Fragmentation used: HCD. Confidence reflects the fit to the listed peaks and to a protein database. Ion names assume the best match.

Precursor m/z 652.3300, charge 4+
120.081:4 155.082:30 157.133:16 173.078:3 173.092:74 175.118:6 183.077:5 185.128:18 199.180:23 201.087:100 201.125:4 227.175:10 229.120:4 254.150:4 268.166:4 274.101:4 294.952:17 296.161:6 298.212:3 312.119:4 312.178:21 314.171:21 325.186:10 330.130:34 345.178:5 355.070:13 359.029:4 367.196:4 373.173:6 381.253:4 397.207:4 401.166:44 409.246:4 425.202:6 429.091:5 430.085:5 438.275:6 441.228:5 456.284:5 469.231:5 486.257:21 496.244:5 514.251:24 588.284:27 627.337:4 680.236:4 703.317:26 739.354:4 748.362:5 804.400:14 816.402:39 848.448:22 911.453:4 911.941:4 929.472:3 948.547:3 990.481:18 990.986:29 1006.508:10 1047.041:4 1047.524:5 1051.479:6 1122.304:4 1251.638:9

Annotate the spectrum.
201.09 b2 | 173.09 a2 | 401.17 b4 | 816.40 y6 | 330.13 b3 | 990.99 y17++ 13C | 588.28 y4 | 703.32 y5 | 514.25 b5 | 199.18 int. II-CO | 312.18 y2 | 314.17 int. EAI | 486.26 a5 | 185.13 int. AI | 990.48 y17++ | 157.13 int. AI-CO | 804.40 y13++ | 227.18 int. II | 1251.64 y10 | 296.16 int. EAI-H2O | 373.17 a4 | 175.12 y1 | 183.08 b2-H2O | 441.23 y3 | 496.24 b5-H2O | 312.12 b3-H2O | 120.08 imm(F) | 274.10 int. GTD | 911.45 y15++ | 229.12 int. LD | 627.34 b6 | 739.35 y12-NH3++ | 201.13 int. LD-CO | 298.21 int. AII | 929.47 y7

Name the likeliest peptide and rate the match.
AEEAIIGTDVLQDHNAILDFEHR
Conf.: very likely, 90%

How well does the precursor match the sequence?
That is an error of +5.2 ppm, since the calculated m/z is 652.3266.

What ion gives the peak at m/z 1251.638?
The signal at m/z 1251.638 corresponds to y10, namely the last 10 residues (HNAILDFEHR), charge 1+.

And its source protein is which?
Retroviral-like aspartic protease 1 (ASPRV1, Q53RT3), residues 279 to 301.

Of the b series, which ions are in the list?
b2, b3, b4, b5 and b6.